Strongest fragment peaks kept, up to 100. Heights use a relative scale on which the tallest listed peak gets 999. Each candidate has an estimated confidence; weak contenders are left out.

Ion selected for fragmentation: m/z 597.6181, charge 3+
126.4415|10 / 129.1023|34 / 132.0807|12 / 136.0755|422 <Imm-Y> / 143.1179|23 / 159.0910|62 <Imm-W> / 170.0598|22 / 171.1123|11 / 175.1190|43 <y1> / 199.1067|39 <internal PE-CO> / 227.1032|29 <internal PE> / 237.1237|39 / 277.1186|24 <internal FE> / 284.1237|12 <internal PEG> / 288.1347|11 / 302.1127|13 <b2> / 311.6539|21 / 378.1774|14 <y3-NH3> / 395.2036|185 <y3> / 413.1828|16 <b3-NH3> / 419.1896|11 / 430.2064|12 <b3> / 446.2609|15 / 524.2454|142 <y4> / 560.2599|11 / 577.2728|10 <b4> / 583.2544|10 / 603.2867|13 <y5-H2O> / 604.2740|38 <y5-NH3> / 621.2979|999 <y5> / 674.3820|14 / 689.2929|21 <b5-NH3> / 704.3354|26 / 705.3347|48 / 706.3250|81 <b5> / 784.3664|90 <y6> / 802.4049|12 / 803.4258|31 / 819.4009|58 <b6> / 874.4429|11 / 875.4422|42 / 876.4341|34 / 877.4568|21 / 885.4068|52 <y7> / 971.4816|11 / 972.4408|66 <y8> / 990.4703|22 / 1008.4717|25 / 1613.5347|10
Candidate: WDKFELSTYPEGYR
Probability correct: 99%
Alternative assignments: -
Formula: C84H115N19O25; Mass error: +0.7 ppm; Intensity explained: 82%; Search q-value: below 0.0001; From protein: SnoaL-like domain-containing protein (SMACR_02086, A0A8S8ZMU2); Species: Sordaria macrospora; Stretches of unproven order: W1-D2, G12-Y13

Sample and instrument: In terms of species, the sample is from Sordaria macrospora. Sample conditions: strain: R19027 (wild type); genotype: wild type; genome: PRJNA391581; material: mycelium; time: 7 days; medium: BMM liquid medium; method: trypsin digestion, pH 8. Enzyme used for proteolysis: trypsin.